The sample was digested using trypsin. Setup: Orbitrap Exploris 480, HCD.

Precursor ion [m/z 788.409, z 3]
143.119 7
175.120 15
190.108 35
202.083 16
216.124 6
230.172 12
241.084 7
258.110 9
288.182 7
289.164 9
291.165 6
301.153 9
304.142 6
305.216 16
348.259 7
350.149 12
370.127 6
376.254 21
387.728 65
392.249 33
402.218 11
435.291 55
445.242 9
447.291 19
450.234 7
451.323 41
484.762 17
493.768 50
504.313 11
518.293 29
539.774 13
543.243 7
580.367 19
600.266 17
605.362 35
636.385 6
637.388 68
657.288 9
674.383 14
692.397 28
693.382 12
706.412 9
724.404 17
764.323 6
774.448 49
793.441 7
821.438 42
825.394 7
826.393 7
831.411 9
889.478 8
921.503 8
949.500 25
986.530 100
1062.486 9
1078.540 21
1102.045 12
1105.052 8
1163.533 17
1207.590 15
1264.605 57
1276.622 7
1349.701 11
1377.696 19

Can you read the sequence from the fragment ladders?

The precursor ion (m/z 788.409, charge 3+) has a neutral mass of 2362.205 Da.

Start at 19.018 (water plus a proton) and follow the y series from the C-terminus:
y1 451.323: +432.305 = K(+304.21)
y2 580.367: +129.044 = E
y3 637.388: +57.021 = G
y4 774.448: +137.060 = H
y5 889.478: +115.030 = D
y6 986.530: +97.052 = P
Delta mass, final y ion to intact peptide (MH+): 1376.68 = a gap, not read here

b-ion ladder, read starting at the N-terminus, from a single proton (1.007):
b1 376.254: +375.247 = A with the terminal +304.21
b2 447.291: +71.037 = A
b3 504.313: +57.022 = G
b4 605.362: +101.049 = T
b5 692.397: +87.035 = S
b6 821.438: +129.041 = E
b7 949.500: +128.062 = Q
b8 1078.540: +129.040 = E
b9 1207.590: +129.050 = E
b10 1264.605: +57.015 = G
b11 1377.696: +113.091 = L/I

The spectrum is assigned to [TMTpro]-AAGTSEQEEGIPDHGEK[TMTpro], calculated mass 2362.190 Da. These steps cannot tell L from I.

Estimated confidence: confident, 99%
Identified fragments:
m/z 986.530: y(6)+
m/z 637.388: y(3)+
m/z 387.728: y(4)++
m/z 1264.605: b(10)+
m/z 493.768: y(6)++
m/z 774.448: y(4)+
m/z 821.438: b(6)+
m/z 451.323: y(1)+
m/z 605.362: b(4)+
m/z 692.397: b(5)+
m/z 949.500: b(7)+
m/z 1078.540: b(8)+
m/z 376.254: b(1)+
m/z 1377.696: b(11)+
m/z 447.291: b(2)+
m/z 580.367: y(2)+
m/z 484.762: y(6)-H2O++
m/z 305.216: intact tag
m/z 1207.590: b(9)+
m/z 674.383: b(5)-H2O+
m/z 350.149: PDH internal
m/z 504.313: b(3)+
m/z 1349.701: a(11)+
m/z 258.110: EQ internal
m/z 445.242: y(5)++
m/z 921.503: a(7)+
m/z 889.478: y(5)+
m/z 348.259: a(1)+
m/z 793.441: a(6)+